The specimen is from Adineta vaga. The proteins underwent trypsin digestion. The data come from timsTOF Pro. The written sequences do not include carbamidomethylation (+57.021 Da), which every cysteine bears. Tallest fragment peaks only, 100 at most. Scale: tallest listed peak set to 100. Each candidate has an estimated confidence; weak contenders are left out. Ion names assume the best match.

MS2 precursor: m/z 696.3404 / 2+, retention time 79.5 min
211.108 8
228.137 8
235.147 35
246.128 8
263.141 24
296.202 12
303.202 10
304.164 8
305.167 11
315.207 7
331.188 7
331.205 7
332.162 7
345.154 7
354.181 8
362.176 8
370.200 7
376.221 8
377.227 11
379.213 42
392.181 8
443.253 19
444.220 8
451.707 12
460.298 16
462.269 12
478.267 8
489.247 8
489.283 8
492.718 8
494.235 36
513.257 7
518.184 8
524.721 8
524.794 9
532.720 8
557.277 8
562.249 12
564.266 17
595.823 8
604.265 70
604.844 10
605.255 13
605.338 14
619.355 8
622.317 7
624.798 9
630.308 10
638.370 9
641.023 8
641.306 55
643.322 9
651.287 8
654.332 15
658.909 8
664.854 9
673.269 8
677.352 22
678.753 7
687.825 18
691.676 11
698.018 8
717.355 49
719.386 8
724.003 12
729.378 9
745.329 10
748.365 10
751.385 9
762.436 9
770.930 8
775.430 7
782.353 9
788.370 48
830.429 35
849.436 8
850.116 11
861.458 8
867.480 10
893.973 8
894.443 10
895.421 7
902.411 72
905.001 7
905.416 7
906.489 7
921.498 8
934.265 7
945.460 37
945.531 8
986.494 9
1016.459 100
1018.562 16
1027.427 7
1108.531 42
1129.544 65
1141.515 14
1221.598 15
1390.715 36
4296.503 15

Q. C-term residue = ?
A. Residue: arginine (R).

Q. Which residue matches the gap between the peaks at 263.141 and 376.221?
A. The match is leucine or isoleucine (L/I): gap 113.080, residue mass 113.084.

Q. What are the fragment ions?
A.
a2	235.147
b2	263.141
y3-NH3	362.176
b3	376.221
y3	379.213
y7++	451.707
internal LNNF	489.247
y4	494.235
y5	641.306
precursor-NH3++	687.825
b6	751.385
y6	788.370
y7	902.411
y8	1016.459
y9	1129.544

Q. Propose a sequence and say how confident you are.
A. YVLNNFFDGFR
Certainty: very high

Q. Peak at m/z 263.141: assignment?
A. m/z 263.141 is identified as b2, representing the first 2 residues (YV), charge 1+.